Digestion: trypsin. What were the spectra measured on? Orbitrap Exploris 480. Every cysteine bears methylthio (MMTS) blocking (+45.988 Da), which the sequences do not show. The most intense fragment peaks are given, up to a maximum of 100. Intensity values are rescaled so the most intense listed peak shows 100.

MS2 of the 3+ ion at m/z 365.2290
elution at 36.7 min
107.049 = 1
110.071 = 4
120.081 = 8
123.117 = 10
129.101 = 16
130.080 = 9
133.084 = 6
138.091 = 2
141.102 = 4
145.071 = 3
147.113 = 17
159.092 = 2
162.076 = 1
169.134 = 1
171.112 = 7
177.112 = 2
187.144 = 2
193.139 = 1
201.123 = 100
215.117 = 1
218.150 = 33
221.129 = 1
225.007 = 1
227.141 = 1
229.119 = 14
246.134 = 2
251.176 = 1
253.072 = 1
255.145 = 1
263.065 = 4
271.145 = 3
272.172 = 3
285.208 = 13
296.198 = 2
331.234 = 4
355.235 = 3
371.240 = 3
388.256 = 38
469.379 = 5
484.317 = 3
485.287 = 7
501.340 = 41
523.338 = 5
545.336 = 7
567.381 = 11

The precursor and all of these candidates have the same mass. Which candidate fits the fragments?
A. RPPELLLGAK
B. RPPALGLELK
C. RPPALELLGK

The peptide is RPPELLLGAK (A). Looking at matched b and y ions, we get 6 for A, 1 for B and 1 for C.

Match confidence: 95%
Assignments: 129.10 y1-H2O | 138.09 y3++ | 147.11 y1 | 171.11 int. LG | 201.12 y2-NH3 | 218.15 y2 | 251.18 y5++ | 355.24 int. LLGA | 388.26 y4 | 484.32 y5-NH3 | 501.34 y5